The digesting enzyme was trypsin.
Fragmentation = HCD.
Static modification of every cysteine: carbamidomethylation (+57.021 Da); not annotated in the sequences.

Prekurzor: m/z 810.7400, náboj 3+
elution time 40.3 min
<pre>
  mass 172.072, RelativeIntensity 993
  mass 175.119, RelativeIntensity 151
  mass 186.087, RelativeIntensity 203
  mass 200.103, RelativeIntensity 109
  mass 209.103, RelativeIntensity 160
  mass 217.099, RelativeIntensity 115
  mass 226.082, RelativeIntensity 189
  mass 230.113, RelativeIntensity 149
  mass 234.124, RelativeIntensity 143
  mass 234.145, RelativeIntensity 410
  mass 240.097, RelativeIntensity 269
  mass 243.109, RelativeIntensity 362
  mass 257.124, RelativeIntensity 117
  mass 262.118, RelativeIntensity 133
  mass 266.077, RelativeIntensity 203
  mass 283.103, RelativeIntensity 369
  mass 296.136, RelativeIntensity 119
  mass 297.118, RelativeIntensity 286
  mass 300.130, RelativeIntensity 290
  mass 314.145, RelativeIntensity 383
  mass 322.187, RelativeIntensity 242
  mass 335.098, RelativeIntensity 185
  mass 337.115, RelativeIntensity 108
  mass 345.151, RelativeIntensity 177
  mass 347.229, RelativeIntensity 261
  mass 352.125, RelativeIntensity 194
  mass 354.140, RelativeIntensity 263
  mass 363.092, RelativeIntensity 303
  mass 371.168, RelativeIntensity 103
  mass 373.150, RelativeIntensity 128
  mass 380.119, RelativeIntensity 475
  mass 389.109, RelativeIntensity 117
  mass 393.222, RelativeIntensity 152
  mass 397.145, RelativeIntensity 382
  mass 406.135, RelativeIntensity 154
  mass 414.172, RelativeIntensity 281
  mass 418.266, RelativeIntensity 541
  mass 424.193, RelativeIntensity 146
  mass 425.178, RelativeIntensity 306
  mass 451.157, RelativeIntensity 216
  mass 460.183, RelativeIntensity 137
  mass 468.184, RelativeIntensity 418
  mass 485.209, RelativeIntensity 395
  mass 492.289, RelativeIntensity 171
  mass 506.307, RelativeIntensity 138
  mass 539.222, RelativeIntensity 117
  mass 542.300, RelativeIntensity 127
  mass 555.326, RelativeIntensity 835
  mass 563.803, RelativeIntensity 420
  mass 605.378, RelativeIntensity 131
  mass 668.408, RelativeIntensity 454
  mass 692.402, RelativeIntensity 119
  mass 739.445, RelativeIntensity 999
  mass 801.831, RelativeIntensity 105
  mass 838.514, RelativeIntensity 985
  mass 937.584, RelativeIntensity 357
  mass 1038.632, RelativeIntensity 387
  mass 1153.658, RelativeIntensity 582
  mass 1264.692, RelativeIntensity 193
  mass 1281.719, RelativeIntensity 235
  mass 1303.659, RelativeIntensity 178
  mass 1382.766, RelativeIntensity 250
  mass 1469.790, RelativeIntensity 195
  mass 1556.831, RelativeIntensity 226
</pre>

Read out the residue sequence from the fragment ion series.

With a charge of 3+, the precursor at m/z 810.7400 amounts to 2429.198 Da as a neutral molecule.

Series: y; read from: C-terminus; start: water plus a proton (19.018):
y2 234.145: +215.127 = a gap, perhaps K + S
y3 347.229: +113.084 = L/I
y4 418.266: +71.037 = A
y5 555.326: +137.060 = H
y6 668.408: +113.082 = L/I
y7 739.445: +71.037 = A
y8 838.514: +99.069 = V
y9 937.584: +99.070 = V
y10 1038.632: +101.048 = T
y11 1153.658: +115.026 = D
y12 1281.719: +128.061 = Q
y13 1382.766: +101.047 = T
y14 1469.790: +87.024 = S
y15 1556.831: +87.041 = S
Step from the final y ion to the whole peptide (MH+): 873.37 = a gap that this step does not resolve

With a proton (1.007) as the starting point, the b ladder from the N-terminus reads:
b 172.072: +171.065 = a gap, perhaps G + N
b 300.130: +128.058 = Q
b 414.172: +114.042 = N
b 485.209: +71.037 = A

Given the precursor mass, the b ion at 485.209 and the y ion at 1556.831 break bonds that are 389.17 apart: a gap that this step does not resolve

The steps fix (171.065 Da)QNA(389.17 Da)SSTQDTVVALHAL(215.127 Da), where a mass stands for residues that they leave open. L is written for L/I.

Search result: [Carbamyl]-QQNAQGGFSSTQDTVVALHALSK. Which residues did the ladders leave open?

[Carbamyl]-Q weighs 171.064, for the gap of 171.065.
QGGF weighs 389.170, for the gap of 389.17.
SK weighs 215.127, for the gap of 215.127.
The whole peptide comes to 2429.194 Da, against 2429.198 measured.

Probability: 99%
Annotated peaks:
172.07: b1
186.09: NA internal
200.10: AQ internal
209.10: HA internal
230.11: TQ internal
234.15: y2
243.11: QN internal
257.12: AQG internal
262.12: GGF internal
283.10: b2-NH3
300.13: b2
314.15: QNA internal
322.19: ALH internal
347.23: y3
371.17: NAQG internal
393.22: ALHA internal
397.15: b3-NH3
414.17: b3
418.27: y4
468.18: b4-NH3
485.21: b4
555.33: y5
668.41: y6
739.45: y7
838.51: y8
937.58: y9
1038.63: y10
1153.66: y11
1264.69: y12-NH3
1281.72: y12
1382.77: y13
1469.79: y14
1556.83: y15